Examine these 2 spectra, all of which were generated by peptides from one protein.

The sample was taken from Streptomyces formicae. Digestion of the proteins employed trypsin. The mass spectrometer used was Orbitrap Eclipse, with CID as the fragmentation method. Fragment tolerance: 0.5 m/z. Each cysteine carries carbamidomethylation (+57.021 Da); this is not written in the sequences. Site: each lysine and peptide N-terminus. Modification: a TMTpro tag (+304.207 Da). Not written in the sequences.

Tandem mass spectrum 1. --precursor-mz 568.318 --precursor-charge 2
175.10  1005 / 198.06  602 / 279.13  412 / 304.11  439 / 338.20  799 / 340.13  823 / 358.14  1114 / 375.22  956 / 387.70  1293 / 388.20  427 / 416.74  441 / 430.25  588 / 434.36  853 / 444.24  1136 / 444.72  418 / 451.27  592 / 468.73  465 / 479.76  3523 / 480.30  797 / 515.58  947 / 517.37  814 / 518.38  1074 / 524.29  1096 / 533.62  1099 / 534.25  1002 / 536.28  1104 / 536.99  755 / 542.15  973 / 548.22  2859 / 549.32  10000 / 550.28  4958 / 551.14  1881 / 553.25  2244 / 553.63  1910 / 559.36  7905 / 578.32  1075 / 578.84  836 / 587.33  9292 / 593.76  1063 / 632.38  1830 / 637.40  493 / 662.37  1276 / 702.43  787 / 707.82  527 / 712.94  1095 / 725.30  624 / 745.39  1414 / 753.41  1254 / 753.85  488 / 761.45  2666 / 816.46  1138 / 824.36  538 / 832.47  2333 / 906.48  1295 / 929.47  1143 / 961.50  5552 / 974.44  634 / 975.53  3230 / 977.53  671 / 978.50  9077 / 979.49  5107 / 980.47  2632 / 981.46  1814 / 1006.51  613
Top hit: EDLVAER
ID confidence: 99%
Ions assigned:
| m/z | ion |
|---|---|
| 175.10 | y(1) |
| 304.11 | y(2) |
| 358.14 | y(3)-NH3 |
| 375.22 | y(3) |
| 434.36 | b(1) |
| 549.32 | b(2) |
| 559.36 | parent-H2O²⁺ |
| 587.33 | y(5) |
| 662.37 | b(3) |
| 702.43 | y(6) |
| 761.45 | b(4) |
| 832.47 | b(5) |
| 961.50 | b(6) |

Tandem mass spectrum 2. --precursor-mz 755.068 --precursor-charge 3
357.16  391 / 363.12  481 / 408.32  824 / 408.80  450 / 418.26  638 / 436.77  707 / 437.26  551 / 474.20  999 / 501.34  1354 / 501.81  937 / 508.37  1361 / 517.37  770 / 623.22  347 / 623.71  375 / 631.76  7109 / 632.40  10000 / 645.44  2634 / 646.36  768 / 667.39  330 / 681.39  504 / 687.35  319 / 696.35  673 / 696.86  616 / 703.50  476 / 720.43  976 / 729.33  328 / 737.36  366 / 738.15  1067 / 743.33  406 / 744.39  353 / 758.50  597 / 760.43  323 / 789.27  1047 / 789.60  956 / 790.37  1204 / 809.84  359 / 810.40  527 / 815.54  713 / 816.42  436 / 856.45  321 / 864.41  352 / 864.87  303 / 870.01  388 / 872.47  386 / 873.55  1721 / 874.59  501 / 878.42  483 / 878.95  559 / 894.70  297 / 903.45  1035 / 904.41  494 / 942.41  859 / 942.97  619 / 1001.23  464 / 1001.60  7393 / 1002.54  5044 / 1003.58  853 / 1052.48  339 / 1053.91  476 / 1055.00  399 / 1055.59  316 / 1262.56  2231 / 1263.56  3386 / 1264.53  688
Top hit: IVQLGGEPDFNPDTLTSR
ID confidence: 99%
Ions assigned:
| m/z | ion |
|---|---|
| 363.12 | y(3) |
| 408.32 | b(5)²⁺ |
| 418.26 | b(1) |
| 501.34 | b(7)²⁺ |
| 517.37 | b(2) |
| 631.76 | y(11)²⁺ |
| 645.44 | b(3) |
| 646.36 | b(3) isotope |
| 696.35 | y(12)²⁺ |
| 738.15 | b(11)²⁺ |
| 758.50 | b(4) |
| 789.27 | y(7) |
| 809.84 | y(15)²⁺ |
| 815.54 | b(5) |
| 816.42 | b(5) isotope |
| 872.47 | b(6) |
| 903.45 | y(8) |
| 904.41 | y(8) isotope |
| 1001.60 | b(7) or b(16)²⁺ |
| 1262.56 | y(11) |

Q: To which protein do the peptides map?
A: Bacterioferritin (KY5_0121c, A0A291Q0E6).

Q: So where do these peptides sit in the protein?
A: IVQLGGEPDFNPDTLTSR (90-107), EDLVAER (124-130).

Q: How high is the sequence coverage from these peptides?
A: Sequence coverage is 14% (25 of 181 residues).